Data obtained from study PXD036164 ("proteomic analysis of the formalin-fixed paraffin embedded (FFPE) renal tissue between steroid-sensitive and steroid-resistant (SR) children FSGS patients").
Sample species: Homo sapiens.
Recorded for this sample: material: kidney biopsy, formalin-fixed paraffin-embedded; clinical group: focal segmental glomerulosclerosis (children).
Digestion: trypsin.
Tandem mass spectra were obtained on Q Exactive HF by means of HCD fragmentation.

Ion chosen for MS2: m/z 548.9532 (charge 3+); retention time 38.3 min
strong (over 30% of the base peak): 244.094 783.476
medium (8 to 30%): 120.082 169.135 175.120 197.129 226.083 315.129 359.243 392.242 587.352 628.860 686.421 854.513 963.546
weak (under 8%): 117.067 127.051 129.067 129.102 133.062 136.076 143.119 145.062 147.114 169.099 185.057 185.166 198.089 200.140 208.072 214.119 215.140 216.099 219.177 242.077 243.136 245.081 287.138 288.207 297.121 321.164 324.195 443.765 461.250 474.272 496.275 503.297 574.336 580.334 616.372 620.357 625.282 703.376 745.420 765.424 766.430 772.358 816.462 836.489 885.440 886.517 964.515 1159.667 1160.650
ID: unidentified